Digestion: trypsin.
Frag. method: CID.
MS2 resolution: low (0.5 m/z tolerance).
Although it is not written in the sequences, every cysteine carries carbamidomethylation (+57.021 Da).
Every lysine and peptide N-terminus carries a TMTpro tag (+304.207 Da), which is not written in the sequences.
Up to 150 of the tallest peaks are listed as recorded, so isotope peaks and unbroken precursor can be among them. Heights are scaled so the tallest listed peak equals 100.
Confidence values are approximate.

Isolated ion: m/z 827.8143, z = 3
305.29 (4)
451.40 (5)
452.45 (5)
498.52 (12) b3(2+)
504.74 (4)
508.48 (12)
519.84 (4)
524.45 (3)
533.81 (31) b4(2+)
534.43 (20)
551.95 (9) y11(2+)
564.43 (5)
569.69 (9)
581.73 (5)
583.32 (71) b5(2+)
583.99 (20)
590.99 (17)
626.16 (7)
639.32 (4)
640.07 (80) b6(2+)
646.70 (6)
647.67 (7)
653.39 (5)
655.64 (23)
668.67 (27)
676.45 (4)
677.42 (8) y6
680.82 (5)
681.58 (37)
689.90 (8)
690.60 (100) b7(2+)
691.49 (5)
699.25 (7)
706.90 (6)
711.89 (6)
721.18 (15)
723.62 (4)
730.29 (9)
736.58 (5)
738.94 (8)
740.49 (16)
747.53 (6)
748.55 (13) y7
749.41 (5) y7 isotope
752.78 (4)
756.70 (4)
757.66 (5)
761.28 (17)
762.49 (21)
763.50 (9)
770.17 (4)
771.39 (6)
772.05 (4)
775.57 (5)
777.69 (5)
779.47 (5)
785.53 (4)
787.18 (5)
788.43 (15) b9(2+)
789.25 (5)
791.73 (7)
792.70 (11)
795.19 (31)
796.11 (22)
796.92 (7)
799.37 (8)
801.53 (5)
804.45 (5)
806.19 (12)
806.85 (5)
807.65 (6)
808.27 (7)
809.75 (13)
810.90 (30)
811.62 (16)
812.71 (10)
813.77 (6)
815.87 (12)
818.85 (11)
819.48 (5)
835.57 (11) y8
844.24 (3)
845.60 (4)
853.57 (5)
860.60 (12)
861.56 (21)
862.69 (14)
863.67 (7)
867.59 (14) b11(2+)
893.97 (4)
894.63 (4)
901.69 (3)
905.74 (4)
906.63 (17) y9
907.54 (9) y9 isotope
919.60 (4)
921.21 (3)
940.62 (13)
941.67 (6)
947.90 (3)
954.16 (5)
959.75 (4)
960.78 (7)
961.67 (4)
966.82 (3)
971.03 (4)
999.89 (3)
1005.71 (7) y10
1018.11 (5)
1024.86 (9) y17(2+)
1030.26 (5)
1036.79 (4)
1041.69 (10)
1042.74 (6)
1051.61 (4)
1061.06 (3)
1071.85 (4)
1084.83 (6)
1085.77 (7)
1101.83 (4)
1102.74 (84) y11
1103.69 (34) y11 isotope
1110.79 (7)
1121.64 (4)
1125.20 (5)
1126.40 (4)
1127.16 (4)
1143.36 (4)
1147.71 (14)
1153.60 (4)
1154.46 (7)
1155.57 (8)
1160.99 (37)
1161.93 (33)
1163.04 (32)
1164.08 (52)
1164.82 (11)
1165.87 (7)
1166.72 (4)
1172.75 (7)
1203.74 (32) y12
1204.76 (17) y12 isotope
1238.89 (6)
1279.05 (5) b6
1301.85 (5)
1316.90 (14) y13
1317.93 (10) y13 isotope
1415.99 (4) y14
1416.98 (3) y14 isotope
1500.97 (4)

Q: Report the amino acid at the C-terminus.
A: Arginine, R.

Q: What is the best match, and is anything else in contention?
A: EKEAVITPVASATQSVSR
Assignment confidence: almost certain, 99%

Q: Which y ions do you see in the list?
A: y6, y7, y8, y9, y10, y11, y12, y13, y14 and y17.

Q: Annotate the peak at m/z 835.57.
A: At m/z 835.57 the ion is y8, which denotes the last 8 residues (SATQSVSR), charge 1+.